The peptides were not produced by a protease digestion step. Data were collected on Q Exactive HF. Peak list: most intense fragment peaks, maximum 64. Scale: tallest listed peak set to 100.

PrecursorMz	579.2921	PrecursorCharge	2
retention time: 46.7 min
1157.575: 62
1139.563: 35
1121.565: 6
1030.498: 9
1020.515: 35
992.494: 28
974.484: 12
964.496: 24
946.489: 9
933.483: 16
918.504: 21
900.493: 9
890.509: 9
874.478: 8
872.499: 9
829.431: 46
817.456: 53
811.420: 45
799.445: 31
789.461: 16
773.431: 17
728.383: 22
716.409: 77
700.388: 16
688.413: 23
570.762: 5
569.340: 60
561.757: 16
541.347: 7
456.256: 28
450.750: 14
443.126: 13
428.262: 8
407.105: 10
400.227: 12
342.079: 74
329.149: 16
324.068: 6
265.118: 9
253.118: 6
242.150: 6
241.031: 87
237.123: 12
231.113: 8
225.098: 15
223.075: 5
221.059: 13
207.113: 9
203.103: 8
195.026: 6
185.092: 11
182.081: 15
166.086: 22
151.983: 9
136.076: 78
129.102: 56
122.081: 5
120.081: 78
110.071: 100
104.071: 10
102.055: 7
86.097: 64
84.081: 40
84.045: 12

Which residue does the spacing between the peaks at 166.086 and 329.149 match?
Observed difference: 163.063. Matching residue: tyrosine (Y). Residue mass: 163.063.

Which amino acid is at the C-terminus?
Residue: phenylalanine (F).

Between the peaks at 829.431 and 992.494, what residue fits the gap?
Peak-to-peak difference 163.063; matches tyrosine (Y), residue mass 163.063.

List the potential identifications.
{"HSTRFVTYF": "99%"}

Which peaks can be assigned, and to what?
110.071 Imm-H
136.076 Imm-Y
120.081 Imm-F
1157.575 precursor+
829.431 b7+
811.420 b7-H2O+
1020.515 y8+
992.494 b8+
964.496 a8+
728.383 b6+
166.086 y1+
329.149 y2+
700.388 a6+
933.483 y7+
225.098 b2+
974.484 b8-H2O+

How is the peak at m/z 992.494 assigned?
Assignment for m/z 992.494: b8+, i.e. the first 8 residues (HSTRFVTY), charge 1+.

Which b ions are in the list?
b2, b6, b7 and b8.